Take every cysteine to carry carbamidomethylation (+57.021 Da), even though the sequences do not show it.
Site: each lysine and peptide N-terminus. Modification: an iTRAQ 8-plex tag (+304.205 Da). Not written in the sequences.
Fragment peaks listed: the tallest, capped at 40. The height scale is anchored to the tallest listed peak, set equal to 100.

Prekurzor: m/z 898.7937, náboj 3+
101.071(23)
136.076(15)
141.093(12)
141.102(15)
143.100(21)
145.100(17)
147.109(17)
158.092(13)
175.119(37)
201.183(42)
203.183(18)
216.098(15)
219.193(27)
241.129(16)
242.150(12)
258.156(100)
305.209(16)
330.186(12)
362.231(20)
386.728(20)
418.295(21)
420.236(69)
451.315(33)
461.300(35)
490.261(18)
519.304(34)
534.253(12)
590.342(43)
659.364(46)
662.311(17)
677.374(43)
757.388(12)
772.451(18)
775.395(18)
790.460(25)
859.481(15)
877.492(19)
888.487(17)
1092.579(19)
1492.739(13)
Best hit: DVASLSSQLQDTQELLQEETR (0.99)
Modifications: only the fixed ones | Elemental formula: C105[13C]7H188N31[15N]O44 | Intensity explained: 61% | Source protein: Myosin-11 (MYH11, P35749) | Observed mass: 2693.359 Da | Stretches of unproven order: S7-Q8, L9-E14, E18-T20
Peaks accounted for: {"175.119": "y1+ +R", "534.253": "y4+ +EET", "662.311": "y5+ +Q", "775.395": "y6+ +L", "888.487": "y7+ +L", "420.236": "b1+ +D", "519.304": "b2+ +V", "590.342": "b3+ +A", "677.374": "b4+ +S", "790.460": "b5+ +L", "877.492": "b6+ +S", "1092.579": "b8+ +SQ", "158.092": "y1-NH3+", "258.156": "y2-H2O+", "757.388": "y6-H2O+", "659.364": "b4-H2O+", "772.451": "b5-H2O+", "859.481": "b6-H2O+", "216.098": "SQ internal", "242.150": "QL internal", "101.071": "imm(Q)"}

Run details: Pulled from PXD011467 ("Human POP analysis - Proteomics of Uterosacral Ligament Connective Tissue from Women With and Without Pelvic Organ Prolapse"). Species of origin: Homo sapiens. For digestion, trypsin was used. Run on Q Exactive.